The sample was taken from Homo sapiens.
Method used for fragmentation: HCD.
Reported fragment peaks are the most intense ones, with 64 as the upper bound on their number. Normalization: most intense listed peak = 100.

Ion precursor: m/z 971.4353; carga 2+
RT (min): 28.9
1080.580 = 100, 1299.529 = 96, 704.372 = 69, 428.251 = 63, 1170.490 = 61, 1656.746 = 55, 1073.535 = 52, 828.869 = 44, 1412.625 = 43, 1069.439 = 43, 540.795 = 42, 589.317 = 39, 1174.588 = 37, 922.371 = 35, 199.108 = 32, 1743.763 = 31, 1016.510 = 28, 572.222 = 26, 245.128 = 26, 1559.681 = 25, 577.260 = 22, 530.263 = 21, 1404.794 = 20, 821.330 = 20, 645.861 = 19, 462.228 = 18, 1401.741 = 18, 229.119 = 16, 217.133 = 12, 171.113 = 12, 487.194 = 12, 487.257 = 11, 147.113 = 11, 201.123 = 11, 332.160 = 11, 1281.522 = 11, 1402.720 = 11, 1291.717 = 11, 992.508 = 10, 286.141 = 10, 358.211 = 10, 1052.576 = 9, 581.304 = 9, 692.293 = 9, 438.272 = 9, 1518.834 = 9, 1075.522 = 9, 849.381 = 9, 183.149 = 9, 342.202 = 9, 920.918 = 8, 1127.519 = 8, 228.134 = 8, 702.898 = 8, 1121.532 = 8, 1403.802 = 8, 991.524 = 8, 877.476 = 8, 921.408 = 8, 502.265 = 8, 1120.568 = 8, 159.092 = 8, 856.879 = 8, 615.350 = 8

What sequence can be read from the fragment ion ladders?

The uncharged mass of the precursor at m/z 971.4353 (2+) is 1940.856 Da.

y series from the C-terminal end, starting value H2O + H+ (19.018):
y ion 462.228: +443.210 = a gap, left open
y ion 577.260: +115.032 = D
y ion 692.293: +115.033 = D
y ion 821.330: +129.037 = E
y ion 922.371: +101.041 = T
y ion 1069.439: +147.068 = F
y ion 1170.490: +101.051 = T
y ion 1299.529: +129.039 = E
y ion 1412.625: +113.096 = L/I
y ion 1559.681: +147.056 = F
y ion 1656.746: +97.065 = P
y ion 1743.763: +87.017 = S
What is left from the last y ion to MH+: 198.10 = a gap (could be P + T, in either order)

b-ion ladder, read starting at the N-terminus, from a single proton (1.007):
b2 199.108: +198.101 = a gap (could be P + T, in either order)
b3 286.141: +87.033 = S
b5 530.263: +244.122 = a gap (could be F + P, or L/I + M, in either order)

Combined: (198.101 Da)SPFLETFTEDD(443.210 Da). These steps give only the mass of each gap. L is written for L/I.

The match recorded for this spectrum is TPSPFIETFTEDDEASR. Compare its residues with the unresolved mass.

Gap 198.101 -> TP (198.100)
Gap 443.210 -> EASR (443.213)
Whole peptide: calculated 1940.864 Da, measured 1940.856.

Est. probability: 99%
Annotated peaks: 171.113 is a2, 199.108 is b2, 245.128 is y2-17, 286.141 is b3, 332.160 is int. SPF, 358.211 is int. PFI, 462.228 is y4, 487.257 is int. PFIE, 502.265 is a5, 530.263 is b5, 577.260 is y5, 692.293 is y6, 821.330 is y7, 828.869 is y14(2+), 920.918 is y16(2+), 922.371 is y8, 1069.439 is y9, 1121.532 is b10, 1170.490 is y10, 1281.522 is y11-18, 1299.529 is y11, 1412.625 is y12, 1559.681 is y13, 1656.746 is y14, 1743.763 is y15